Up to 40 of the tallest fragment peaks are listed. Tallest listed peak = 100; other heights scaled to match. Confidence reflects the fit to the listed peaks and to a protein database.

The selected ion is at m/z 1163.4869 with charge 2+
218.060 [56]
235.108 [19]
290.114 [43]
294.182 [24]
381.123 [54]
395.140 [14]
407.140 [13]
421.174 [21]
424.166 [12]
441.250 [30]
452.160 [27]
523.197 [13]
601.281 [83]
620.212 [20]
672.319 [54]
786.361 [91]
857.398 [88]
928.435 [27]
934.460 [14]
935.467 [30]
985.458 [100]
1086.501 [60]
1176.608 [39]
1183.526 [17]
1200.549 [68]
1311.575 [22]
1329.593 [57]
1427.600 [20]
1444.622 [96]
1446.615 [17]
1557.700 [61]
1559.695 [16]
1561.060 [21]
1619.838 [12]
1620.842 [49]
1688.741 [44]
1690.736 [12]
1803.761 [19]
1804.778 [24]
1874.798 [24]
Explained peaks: y2 +FK = 294.182; y3 +F = 441.250; y4 +C(cam) = 601.281; y5 +A = 672.319; y6 +N = 786.361; y7 +A = 857.398; y8 +A = 928.435; y9 +G = 985.458; y10 +T = 1086.501; y11 +N = 1200.549; y12 +E = 1329.593; y13 +D = 1444.622; y14 +L = 1557.700; y15 +M = 1688.741; y16 +D = 1803.761; y17 +A = 1874.798; b2 +GC(cam) = 218.060; b3 +Y = 381.123; b4 +A = 452.160; b5 +A = 523.197; y11-17 = 1183.526; y12-18 = 1311.575; y13-17 = 1427.600; b6-18 = 620.212; a4 = 424.166; int(YA) = 235.108; int(C(cam)YA) = 395.140; int(YAAD) = 421.174; y16 isotope = 1804.778
Peptide call: GC(cam)YAADMLDENTGAANAC(cam)FFK, firm
Calculated mass: 2324.9500 Da
Protein match: FG-GAP repeat protein (FUT82_11210, A0A0B7GQC8)
Neutral mass: 2324.959 Da

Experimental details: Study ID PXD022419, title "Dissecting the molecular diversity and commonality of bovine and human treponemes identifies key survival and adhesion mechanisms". Conditions of this sample: organism: Treponema phagedenis; material: cell pellet. The digest was prepared with trypsin. The spectra were recorded on Q Exactive.